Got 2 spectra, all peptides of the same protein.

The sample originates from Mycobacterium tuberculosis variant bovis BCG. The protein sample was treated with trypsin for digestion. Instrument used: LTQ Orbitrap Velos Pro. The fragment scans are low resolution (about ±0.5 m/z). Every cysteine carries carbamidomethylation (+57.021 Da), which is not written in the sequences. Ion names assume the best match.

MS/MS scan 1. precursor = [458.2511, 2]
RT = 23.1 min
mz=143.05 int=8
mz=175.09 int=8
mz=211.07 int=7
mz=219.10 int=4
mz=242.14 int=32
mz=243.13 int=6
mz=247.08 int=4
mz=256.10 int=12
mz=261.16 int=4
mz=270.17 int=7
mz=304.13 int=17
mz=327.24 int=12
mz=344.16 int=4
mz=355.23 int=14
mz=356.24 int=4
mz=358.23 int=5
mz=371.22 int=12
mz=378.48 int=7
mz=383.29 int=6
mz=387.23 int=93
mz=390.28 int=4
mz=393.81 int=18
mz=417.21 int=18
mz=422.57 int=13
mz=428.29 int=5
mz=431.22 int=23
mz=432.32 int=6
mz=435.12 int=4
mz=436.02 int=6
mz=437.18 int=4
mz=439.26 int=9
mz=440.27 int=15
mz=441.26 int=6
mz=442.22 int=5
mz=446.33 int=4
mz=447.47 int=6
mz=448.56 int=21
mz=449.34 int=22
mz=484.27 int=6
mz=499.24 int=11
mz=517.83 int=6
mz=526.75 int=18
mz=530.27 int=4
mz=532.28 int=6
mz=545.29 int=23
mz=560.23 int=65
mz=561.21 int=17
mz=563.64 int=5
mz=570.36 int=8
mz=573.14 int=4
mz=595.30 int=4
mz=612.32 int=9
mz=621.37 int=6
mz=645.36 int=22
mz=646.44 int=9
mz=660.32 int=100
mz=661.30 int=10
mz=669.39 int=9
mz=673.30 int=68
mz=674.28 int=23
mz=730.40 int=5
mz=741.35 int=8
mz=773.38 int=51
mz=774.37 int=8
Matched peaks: 175.09 y1; 304.13 y2; 417.21 y3; 545.29 y4; 660.32 y5; 773.38 y6; 387.23 y6(2+); 143.05 b2; 256.10 b3; 371.22 b4; 499.24 b5; 612.32 b6; 741.35 b7; 595.30 b6-17; 449.34 parent-18(2+); 661.30 y5 13C; 774.37 y6 13C
Peptide matches:
  AAIDQIER, 99%

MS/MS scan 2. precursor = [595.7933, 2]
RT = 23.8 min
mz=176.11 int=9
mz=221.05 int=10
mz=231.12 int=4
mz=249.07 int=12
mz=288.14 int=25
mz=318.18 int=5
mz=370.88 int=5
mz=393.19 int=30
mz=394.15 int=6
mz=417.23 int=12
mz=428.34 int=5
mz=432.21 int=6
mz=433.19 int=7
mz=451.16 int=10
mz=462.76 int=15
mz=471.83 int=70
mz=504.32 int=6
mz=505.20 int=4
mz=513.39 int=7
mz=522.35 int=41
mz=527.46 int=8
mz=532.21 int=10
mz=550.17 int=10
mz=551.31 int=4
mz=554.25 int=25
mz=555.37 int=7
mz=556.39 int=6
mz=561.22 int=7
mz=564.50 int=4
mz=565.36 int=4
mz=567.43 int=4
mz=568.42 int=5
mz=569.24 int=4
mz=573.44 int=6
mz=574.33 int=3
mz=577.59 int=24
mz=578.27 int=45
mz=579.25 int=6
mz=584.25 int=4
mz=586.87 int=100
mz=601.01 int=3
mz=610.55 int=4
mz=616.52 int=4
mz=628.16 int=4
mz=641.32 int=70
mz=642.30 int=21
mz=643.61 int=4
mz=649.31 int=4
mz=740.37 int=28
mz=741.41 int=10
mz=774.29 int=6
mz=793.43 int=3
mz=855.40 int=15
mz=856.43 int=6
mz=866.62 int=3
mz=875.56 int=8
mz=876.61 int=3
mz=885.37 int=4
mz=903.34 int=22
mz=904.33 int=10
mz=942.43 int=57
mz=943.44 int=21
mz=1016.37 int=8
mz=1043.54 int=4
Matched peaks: 288.14 y2; 417.23 y3; 554.25 y4; 641.32 y5; 740.37 y6; 855.40 y7; 428.34 y7(2+); 942.43 y8; 471.83 y8(2+); 1043.54 y9; 522.35 y9(2+); 249.07 b2; 451.16 b4; 550.17 b5; 774.29 b7; 903.34 b8; 1016.37 b9; 462.76 y8-18(2+); 231.12 b2-18; 318.18 b3-18; 433.19 b4-18; 532.21 b5-18; 885.37 b8-18; 221.05 a2; 586.87 parent-18(2+); 551.31 b5 13C; 555.37 y4 13C; 642.30 y5 13C; 741.41 y6 13C; 856.43 y7 13C; 904.33 b8 13C; 943.44 y8 13C
Peptide matches:
  FTSDVSHELR, 99%

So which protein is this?
Sensor histidine kinase MtrB (mtrB, P9WGK9).

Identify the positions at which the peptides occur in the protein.
AAIDQIER (76-83), FTSDVSHELR (299-308).

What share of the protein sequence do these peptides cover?
18 of 567 residues (3%).